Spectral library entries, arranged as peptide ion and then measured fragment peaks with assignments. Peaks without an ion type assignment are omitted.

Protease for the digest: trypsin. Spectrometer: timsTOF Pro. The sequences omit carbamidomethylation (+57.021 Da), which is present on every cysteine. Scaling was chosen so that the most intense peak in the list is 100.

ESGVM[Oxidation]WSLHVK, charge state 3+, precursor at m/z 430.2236
383.242	28	y3
437.251	8	internal SLHV
458.734	10	y7^2+
496.324	23	y4
524.258	13	internal WSLH
583.348	66	y5
752.408	13	y6-NH3
769.430	55	y6
852.473	100	y7-CH4SO
916.475	13	y7
Match confidence: 90%

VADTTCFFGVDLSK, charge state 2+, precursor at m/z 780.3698
286.144	9	b3
347.225	13	y3
387.185	16	b4
462.251	42	y4
470.221	15	b5-H2O
587.288	23	y10^2+
618.344	49	y6
765.411	78	y7
771.362	27	precursor-H2O^2+
795.328	19	b7
912.471	72	y8
1072.505	100	y9
1156.528	11	y10-NH3
1173.551	57	y10
1213.492	13	b11
1274.610	42	y11
1371.618	23	y12-H2O
1389.620	24	y12
1460.666	34	y13
1559.739	44	precursor
Match confidence: 99%

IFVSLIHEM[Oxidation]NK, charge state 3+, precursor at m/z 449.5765
334.173	15	internal FVS
380.193	18	internal IHE
408.195	33	y3
473.238	29	y4-CH4SO
494.259	16	y8^2+
537.227	57	y4
592.288	29	b10-NH3^2+
610.290	71	y5-CH4SO
617.319	12	y10^2+
674.291	86	y5
787.374	69	y6
900.461	17	y7
923.491	57	y8-CH4SO
970.470	60	y8-NH3
987.487	95	y8
1022.558	17	y9-CH4SO
1086.556	100	b9
Match confidence: 99%